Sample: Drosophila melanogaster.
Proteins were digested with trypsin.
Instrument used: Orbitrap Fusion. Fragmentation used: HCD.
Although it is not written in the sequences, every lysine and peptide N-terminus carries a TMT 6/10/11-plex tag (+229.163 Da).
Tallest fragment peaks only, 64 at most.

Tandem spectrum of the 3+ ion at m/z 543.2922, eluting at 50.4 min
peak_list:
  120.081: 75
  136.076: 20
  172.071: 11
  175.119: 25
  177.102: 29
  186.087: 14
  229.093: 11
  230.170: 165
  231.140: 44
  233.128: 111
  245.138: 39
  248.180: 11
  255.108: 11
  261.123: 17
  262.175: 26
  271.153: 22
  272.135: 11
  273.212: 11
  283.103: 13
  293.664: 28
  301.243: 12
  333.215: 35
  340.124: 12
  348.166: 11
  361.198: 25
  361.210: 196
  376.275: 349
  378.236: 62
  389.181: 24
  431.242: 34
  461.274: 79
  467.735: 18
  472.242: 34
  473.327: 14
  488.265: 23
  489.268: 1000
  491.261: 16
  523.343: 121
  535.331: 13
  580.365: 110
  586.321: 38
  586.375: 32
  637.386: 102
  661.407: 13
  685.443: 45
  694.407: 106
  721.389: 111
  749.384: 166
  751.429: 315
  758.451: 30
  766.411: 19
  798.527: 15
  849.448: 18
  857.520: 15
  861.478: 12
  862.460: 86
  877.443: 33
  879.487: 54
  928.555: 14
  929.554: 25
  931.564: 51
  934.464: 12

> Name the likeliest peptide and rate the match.
MQPYQGGGGFK
Reliability: firm, 99%

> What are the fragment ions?
| m/z | ion |
|---|---|
| 376.275 | y1 |
| 523.343 | y2 |
| 262.175 | y2++ |
| 580.365 | y3 |
| 637.386 | y4 |
| 694.407 | y5 |
| 751.429 | y6 |
| 879.487 | y7 |
| 361.210 | b1 |
| 489.268 | b2 |
| 586.321 | b3 |
| 749.384 | b4 |
| 877.443 | b5 |
| 934.464 | b6 |
| 862.460 | y7-NH3 |
| 472.242 | b2-NH3 |
| 333.215 | a1 |
| 461.274 | a2 |
| 721.389 | a4 |
| 849.448 | a5 |
| 172.071 | int(GGG) |
| 186.087 | int(QG) |
| 229.093 | int(GGGG) |
| 233.128 | int(PY-CO) |
| 261.123 | int(PY) |
| 389.181 | int(QPY) |
| 120.081 | F immonium |
| 136.076 | Y immonium |
| 230.170 | whole tag |

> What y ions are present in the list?
y1, y2, y3, y4, y5, y6 and y7.

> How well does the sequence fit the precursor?
Error -2.8 ppm vs. calculated m/z 543.2937.

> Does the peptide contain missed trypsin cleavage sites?
There are none.